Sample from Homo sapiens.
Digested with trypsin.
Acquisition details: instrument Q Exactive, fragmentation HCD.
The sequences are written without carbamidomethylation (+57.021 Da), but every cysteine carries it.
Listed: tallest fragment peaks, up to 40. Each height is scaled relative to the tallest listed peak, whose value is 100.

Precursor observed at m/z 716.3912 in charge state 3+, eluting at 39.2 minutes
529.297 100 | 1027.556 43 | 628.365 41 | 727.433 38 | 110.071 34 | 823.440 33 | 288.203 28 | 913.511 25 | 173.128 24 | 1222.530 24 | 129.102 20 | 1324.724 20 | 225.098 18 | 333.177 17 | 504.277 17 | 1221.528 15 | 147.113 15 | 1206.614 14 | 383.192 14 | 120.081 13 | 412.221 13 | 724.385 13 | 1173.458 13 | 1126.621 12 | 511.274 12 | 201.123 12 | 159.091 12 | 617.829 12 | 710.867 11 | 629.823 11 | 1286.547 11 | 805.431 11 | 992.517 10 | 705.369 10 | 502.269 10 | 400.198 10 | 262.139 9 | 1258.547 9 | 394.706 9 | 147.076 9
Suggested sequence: HSLKQTQPTVNWVVPVADK
Confidence in the match: firm, 99%
Close rivals: none found
Modifications: none | Chemical formula: C97H155N27O28 | Calculated monoisotopic mass: 2146.1535 Da | Bonds covered: 11 of 18 | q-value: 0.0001 | Source protein: Epidermal growth factor receptor substrate 15-like 1 (EPS15L1, Q9UBC2) | Taxon: Homo sapiens | Measured neutral mass: 2146.152 Da | Order taken from the database: H1-S2, L3-Q7, P8-T9, P15-V16
Peak annotations:
529.297 100 y5 | 1027.556 43 y9 | 628.365 41 y6 | 727.433 38 y7 | 110.071 34 H immonium | 823.440 33 b7 | 288.203 28 unknown | 913.511 25 y8 | 173.128 24 internal SL-CO | 1222.530 24 unknown | 129.102 20 y1-H2O | 1324.724 20 y12 | 225.098 18 b2 | 333.177 17 y3 | 504.277 17 unknown | 1221.528 15 unknown | 147.113 15 y1 | 1206.614 14 unknown | 383.192 14 internal PVAD | 120.081 13 unknown | 412.221 13 b7++ | 724.385 13 unknown | 1173.458 13 unknown | 1126.621 12 y10 | 511.274 12 b9++ | 201.123 12 internal SL | 159.091 12 W immonium | 617.829 12 b11++ | 710.867 11 b12++ | 629.823 11 unknown | 1286.547 11 unknown | 805.431 11 b7-H2O | 992.517 10 b18-NH3++ | 705.369 10 unknown | 502.269 10 b9-H2O++ | 400.198 10 internal VNW | 262.139 9 y2 | 1258.547 9 unknown | 394.706 9 unknown | 147.076 9 unknown